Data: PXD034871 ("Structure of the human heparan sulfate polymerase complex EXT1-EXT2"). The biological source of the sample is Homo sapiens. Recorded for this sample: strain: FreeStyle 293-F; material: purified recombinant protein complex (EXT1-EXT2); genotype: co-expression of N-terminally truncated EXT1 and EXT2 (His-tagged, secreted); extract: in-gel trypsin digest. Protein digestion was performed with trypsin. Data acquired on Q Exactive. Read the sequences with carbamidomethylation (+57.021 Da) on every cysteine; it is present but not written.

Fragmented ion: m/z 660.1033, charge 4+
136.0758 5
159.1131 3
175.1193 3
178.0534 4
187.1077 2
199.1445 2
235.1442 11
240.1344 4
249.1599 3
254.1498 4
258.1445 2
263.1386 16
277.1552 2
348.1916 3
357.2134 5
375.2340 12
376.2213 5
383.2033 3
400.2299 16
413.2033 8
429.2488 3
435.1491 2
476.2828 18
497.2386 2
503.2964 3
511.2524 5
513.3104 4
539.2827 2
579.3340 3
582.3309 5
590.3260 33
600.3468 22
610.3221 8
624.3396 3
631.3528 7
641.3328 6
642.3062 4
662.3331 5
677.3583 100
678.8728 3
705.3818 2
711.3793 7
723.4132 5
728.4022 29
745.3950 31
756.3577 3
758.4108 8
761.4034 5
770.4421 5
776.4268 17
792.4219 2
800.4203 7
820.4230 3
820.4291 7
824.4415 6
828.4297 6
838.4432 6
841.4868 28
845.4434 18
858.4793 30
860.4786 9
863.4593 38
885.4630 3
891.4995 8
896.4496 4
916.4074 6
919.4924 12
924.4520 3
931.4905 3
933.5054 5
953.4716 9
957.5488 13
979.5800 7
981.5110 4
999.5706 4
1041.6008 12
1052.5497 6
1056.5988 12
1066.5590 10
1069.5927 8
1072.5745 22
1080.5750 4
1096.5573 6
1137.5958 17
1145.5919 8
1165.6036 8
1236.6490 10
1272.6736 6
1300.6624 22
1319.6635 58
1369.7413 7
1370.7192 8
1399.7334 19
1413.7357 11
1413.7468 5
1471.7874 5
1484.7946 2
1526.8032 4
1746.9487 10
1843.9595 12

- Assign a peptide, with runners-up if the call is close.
  VYIYALKKYVDDFGVSVSNTISR
Probability: 0.99

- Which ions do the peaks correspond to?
  136.08 (immonium Y), 175.12 (y1), 235.14 (a2), 263.14 (b2), 348.19 (internal-IYA), 375.23 (y3), 376.22 (b3), 435.15 (internal-DDFG), 476.28 (y4), 511.25 (internal-YIYA), 539.28 (b4), 582.33 (a5), 590.33 (y5), 610.32 (b5), 641.33 (y12++), 677.36 (y6), 678.87 (b11++), 723.41 (b6), 758.41 (y7-H2O), 776.43 (y7), 792.42 (y21+++), 838.44 (b14++), 845.44 (y8-H2O), 863.46 (y8), 931.49 (b16++), 1072.57 (b19-H2O++), 1471.79 (b12), 1843.96 (b16-H2O)

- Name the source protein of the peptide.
  Exostosin-2 (EXT2, Q93063), residues 106 to 128.

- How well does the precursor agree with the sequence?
  Using the theoretical m/z of 660.1035, one obtains an error of -0.3 ppm.